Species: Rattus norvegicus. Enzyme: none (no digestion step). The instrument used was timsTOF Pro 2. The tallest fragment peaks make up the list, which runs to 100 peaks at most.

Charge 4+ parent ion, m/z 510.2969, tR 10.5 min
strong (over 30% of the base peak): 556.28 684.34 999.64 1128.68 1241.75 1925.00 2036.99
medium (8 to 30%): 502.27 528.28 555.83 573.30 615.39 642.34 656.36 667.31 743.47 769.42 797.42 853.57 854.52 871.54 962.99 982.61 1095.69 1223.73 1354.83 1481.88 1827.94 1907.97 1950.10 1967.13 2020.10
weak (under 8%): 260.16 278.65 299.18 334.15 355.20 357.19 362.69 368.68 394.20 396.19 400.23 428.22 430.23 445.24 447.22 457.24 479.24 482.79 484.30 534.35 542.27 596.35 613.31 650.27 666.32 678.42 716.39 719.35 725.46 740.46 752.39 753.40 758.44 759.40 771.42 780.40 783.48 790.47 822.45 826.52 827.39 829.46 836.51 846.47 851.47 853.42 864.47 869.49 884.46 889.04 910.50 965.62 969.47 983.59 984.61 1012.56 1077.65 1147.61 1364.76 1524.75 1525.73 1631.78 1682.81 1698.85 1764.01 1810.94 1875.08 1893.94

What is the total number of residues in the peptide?
Its length is 17 residues.

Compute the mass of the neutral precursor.
Evaluating 4 × (m/z − 1.00728) gives 2037.158 Da.

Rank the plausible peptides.
AAREQQILEKQKRAKLQ (prob. 99%)

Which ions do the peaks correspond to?
260.16 is y2+, 615.39 is y5+, 743.47 is y6+, 871.54 is y7+, 999.64 is y8+, 1128.68 is y9+, 1241.75 is y10+, 1354.83 is y11+, 1967.13 is y16+, 299.18 is b3+, 428.22 is b4+, 556.28 is b5+, 278.65 is b5++, 684.34 is b6+, 797.42 is b7+, 910.50 is b8+, 854.52 is y7-NH3+, 982.61 is y8-NH3+, 555.83 is y9-H2O++, 1223.73 is y10-H2O+, 1950.10 is y16-NH3+, 666.32 is b6-H2O+, 667.31 is b6-NH3+, 334.15 is b6-NH3++, 780.40 is b7-NH3+, 1875.08 is b16-NH3+, 400.23 is a4+, 528.28 is a5+, 769.42 is a7+, 484.30 is int ILEK, 542.27 is int REQQ